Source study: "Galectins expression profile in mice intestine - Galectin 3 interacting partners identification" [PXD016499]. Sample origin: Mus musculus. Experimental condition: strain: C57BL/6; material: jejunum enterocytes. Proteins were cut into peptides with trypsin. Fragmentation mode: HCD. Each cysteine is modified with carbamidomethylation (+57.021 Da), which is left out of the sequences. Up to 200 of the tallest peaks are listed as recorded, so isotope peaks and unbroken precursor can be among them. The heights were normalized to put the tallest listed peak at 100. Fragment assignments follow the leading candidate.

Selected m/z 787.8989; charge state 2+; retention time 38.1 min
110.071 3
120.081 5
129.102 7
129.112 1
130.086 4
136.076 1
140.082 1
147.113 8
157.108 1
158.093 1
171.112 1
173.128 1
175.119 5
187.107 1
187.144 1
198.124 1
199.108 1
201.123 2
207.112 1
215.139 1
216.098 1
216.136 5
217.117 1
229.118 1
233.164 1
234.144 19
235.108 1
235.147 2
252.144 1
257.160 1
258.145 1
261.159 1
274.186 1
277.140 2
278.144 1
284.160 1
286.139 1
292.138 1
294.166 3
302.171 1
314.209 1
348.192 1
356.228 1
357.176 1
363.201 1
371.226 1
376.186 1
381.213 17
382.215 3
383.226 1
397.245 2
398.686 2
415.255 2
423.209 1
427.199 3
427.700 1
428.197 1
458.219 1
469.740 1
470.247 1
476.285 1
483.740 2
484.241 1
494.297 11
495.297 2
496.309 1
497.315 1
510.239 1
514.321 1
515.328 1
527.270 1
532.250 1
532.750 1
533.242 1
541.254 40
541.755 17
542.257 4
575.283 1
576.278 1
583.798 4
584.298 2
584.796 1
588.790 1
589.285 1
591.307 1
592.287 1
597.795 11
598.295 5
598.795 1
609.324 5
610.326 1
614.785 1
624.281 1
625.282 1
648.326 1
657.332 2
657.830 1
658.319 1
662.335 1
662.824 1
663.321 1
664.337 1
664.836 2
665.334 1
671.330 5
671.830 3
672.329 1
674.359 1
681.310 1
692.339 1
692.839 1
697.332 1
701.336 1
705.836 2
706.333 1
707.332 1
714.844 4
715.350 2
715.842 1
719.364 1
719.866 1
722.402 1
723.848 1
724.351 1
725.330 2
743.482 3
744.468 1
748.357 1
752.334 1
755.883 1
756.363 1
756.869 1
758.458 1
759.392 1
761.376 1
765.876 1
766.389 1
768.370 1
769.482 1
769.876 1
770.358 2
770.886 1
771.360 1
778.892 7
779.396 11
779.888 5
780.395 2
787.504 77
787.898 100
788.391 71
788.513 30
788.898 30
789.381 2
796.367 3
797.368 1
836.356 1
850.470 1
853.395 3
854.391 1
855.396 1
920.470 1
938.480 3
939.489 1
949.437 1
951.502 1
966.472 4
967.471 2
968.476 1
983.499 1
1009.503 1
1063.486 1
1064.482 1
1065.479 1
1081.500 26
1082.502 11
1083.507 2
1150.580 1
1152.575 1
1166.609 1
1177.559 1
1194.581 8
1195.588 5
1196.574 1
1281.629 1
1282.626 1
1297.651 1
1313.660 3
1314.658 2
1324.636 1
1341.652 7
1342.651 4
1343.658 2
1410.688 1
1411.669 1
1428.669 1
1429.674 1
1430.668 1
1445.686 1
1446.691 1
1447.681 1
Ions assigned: 147.113 [y1 +K], 234.144 [y2 +S], 381.213 [y3 +F], 494.297 [y4 +I], 609.324 [y5 +D], 722.402 [y6 +I], 850.470 [y8 +AG], 1281.629 [y12], 719.364 [y13^2 +R], 294.166 [b2 +HR], 423.209 [b3 +E], 510.239 [b4 +S], 624.281 [b5 +N], 725.330 [b6 +T], 796.367 [b7 +A], 398.686 [b7^2], 853.395 [b8 +G], 427.199 [b8^2], 966.472 [b9 +I], 483.740 [b9^2], 1081.500 [b10 +D], 541.254 [b10^2], 1194.581 [b11 +I], 597.795 [b11^2], 1341.652 [b12 +F], 671.330 [b12^2], 714.844 [b13^2 +S], 129.102 [y1-18], 130.086 [y1-17], 216.136 [y2-18], 217.117 [y2-17], 363.201 [y3-18], 476.285 [y4-18], 591.307 [y5-18], 277.140 [b2-17], 836.356 [b8-17], 949.437 [b9-17], 1063.486 [b10-18], 1064.482 [b10-17], 532.250 [b10-18^2], 1177.559 [b11-17], 588.790 [b11-18^2], 1324.636 [b12-17], 1411.669 [b13-17], 705.836 [b13-18^2], 697.332 [a6], 768.370 [a7], 938.480 [a9], 1313.660 [a12], 778.892 [prec-18^2], 787.898 [prec^2], 171.112 [internal GI], 201.123 [internal ID-28], 207.112 [internal FS-28], 216.098 [internal NT], 229.118 [internal ID], 233.164 [internal IF-28], 235.108 [internal FS], 261.159 [internal IF], 286.139 [internal GID], 348.192 [internal IFS], 357.176 [internal AGID], 376.186 [internal DIF], 110.071 [immonium H], 120.081 [immonium F], 129.112 [immonium R], 235.147 [y2 isotope], 278.144 [b2-17 isotope], 382.215 [y3 isotope], 427.700 [b8^2 isotope], 484.241 [b9^2 isotope], 495.297 [y4 isotope], 532.750 [b10-18^2 isotope], 541.755 [b10^2 isotope], 542.257 [b10^2 2nd isotope], 598.295 [b11^2 isotope], 598.795 [b11^2 2nd isotope], 610.326 [y5 isotope], 625.282 [b5 isotope], 671.830 [b12^2 isotope], 672.329 [b12^2 2nd isotope], 706.333 [b13-18^2 isotope], 715.350 [b13^2 isotope], 719.866 [y13^2 isotope], 779.396 [prec-18^2 isotope], 797.368 [b7 isotope], 854.391 [b8 isotope], 855.396 [b8 2nd isotope], 939.489 [a9 isotope], 967.471 [b9 isotope], 968.476 [b9 2nd isotope], 1065.479 [b10-17 isotope], 1082.502 [b10 isotope], 1083.507 [b10 2nd isotope], 1195.588 [b11 isotope], 1282.626 [y12 isotope], 1314.658 [a12 isotope], 1342.651 [b12 isotope], 1343.658 [b12 2nd isotope]
First choice: HRESNTAGIDIFSK
Conf.: almost certain
Calculated monoisotopic mass: 1573.7849 Da
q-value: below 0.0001
Measured neutral mass: 1573.783 Da
Order not fixed by the main ion series: none